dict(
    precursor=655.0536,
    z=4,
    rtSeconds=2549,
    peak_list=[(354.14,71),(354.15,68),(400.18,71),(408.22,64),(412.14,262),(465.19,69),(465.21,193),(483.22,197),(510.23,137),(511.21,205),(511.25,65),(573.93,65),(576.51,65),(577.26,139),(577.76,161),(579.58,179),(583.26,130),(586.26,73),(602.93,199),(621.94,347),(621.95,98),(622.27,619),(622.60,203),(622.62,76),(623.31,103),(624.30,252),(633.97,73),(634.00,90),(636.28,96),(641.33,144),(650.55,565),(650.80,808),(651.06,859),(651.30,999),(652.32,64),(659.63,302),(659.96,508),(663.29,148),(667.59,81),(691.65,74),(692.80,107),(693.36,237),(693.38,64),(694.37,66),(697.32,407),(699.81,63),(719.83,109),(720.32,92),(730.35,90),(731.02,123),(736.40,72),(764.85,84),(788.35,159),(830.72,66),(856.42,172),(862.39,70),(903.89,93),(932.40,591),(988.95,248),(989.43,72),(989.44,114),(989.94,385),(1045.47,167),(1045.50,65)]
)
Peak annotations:
408.22  y_3
693.36  y_6
856.42  y_7
577.26  y_9++
663.29  y_11++
719.83  y_12++
788.35  y_13++
903.89  y_15++
602.93  y_15+++
932.40  y_16++
621.94  y_16+++
988.95  y_17++
659.63  y_17+++
1045.47  y_18++
697.32  y_18+++
730.35  y_19+++
641.33  b_7
354.14  b_4-H2O
412.14  b_5-NH3
510.23  b_6-H2O
511.21  b_6-NH3
623.31  b_7-H2O
624.30  b_7-NH3
736.40  b_8-H2O
650.55  p-H2O++++
650.80  p-NH3++++
622.27  y_16+++ 13C
651.06  p-NH3++++ 13C
651.30  p-NH3++++ 13C2
659.96  y_17+++ 13C
Peptide: QGADGVIIGAC[Carbamidomethyl]HLGDC[Carbamidomethyl]HYVEGNFK - confident
Modifications: carbamidomethylation on C11 and carbamidomethylation on C16; Calculated monoisotopic mass: 2616.1849 Da; Precursor mass error: +0.1 ppm; Intensity explained: 72%; Bond coverage: 12 of 23; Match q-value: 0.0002; From protein: F420-non-reducing hydrogenase vhc iron-sulfur subunit D (NEF87_002029, A0ABY6HQH3); Species: Candidatus Lokiarchaeum; Observed mass: 2616.185 Da; Order taken from the database: Q1-G5, A10-C11, G14-D15, C16-H17, V19-G21, N22-K24

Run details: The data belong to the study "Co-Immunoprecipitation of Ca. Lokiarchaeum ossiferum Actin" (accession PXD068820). The material is from Candidatus Lokiarchaeum ossiferum. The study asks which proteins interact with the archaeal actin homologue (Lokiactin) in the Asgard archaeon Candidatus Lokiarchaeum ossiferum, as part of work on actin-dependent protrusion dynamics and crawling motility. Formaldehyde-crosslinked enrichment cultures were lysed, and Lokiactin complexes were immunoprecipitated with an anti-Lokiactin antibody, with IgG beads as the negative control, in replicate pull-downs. Mild formaldehyde crosslinking, detergent lysis, anti-Lokiactin or IgG magnetic-bead IP; on-bead LysC/trypsin digestion, C18 StageTips; nanoLC (Aurora C18, 60 min gradient) on timsTOF HT in DDA-PASEF mode; FragPipe label-free quantification. For digestion, trypsin was used. Tandem mass spectra were obtained on timsTOF HT.